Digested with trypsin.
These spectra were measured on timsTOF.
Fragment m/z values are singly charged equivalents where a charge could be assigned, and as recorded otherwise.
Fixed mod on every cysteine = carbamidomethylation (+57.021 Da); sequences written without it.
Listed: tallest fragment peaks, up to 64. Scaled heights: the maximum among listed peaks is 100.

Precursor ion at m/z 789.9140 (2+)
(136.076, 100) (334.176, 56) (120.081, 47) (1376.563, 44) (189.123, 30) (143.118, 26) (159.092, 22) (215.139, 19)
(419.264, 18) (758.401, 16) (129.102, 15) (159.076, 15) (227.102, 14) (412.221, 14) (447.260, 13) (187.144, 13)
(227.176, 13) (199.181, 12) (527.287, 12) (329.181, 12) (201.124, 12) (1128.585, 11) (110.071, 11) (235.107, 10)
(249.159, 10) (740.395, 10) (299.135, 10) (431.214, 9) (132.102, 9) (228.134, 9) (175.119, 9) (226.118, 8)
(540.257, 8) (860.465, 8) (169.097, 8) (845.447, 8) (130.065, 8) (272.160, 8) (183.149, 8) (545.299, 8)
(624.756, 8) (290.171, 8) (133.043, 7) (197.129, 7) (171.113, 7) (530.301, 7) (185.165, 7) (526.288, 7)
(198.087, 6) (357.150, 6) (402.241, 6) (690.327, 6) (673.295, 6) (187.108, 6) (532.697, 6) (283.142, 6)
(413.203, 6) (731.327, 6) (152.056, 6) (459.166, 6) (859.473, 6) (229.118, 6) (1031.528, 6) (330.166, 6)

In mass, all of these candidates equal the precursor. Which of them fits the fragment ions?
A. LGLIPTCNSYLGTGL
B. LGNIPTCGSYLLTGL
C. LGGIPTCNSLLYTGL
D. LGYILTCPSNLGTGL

Option D, LGYILTCPSNLGTGL. b and y ions matched: 4 for A, 4 for B, 5 for C and 7 for D.

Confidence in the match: 0.99
Fragment assignments:
132.102	y1+
133.043	imm. C(cam)
136.076	imm. Y
143.118	a2+
171.113	b2+
189.123	y2+
272.160	y3-H2O+
290.171	y3+
299.135	int(PSN)
329.181	y4-H2O+
334.176	b3+
412.221	int(PSNL)
419.264	a4+
447.260	b4+
459.166	int(CPSN)
740.395	y8-H2O+
758.401	y8+